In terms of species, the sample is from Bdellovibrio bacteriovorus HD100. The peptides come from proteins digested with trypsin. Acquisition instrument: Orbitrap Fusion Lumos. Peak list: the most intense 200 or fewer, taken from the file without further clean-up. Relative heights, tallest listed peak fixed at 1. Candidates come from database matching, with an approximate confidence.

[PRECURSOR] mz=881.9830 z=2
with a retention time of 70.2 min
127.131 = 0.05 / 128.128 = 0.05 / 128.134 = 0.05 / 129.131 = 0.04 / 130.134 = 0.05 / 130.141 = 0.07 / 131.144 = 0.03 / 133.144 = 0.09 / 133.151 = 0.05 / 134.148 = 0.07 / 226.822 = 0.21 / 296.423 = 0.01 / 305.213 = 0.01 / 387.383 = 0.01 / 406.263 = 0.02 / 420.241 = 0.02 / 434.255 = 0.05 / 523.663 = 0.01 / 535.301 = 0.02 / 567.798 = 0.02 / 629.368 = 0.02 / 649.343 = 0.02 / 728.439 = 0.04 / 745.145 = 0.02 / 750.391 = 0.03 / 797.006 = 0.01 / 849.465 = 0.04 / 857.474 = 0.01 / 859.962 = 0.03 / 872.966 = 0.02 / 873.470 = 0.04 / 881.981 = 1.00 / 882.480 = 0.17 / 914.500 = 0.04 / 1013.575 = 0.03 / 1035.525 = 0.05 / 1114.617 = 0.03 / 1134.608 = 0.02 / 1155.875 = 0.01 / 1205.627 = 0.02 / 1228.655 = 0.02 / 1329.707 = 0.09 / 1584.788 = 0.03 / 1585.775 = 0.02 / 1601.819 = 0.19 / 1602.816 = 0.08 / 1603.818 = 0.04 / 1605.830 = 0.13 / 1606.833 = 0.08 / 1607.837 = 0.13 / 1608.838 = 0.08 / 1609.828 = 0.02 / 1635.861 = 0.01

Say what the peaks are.
881.98,precursor(2+)
882.48,precursor(2+)+i
133.14,reporter
1329.71,y13
134.15,reporter
130.14,reporter
127.13,reporter
1035.53,b7
133.15,reporter
128.13,reporter
434.26,b1
130.13,reporter
128.13,reporter
129.13,reporter
873.47,precursor-17(2+)
914.50,y9
728.44,y7
849.47,b5
1013.58,y10
131.14,reporter
750.39,b4
1114.62,y11
649.34,b3
535.30,b2
1228.66,y12
420.24,y8-18(2+)
1205.63,b9
629.37,y6
872.97,precursor-18(2+)
406.26,a1
857.47,y8
305.21,whole tag

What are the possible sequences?
#1 [TMTpro]-ETNTVGEVAQALAR: 99%

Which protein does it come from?
CDP-D-glucose-4,6-dehydratase (rfbG, Q6MMG6), residues 264 to 277.

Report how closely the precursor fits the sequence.
Computed m/z 881.9846, giving -1.8 ppm error.

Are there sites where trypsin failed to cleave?
None present.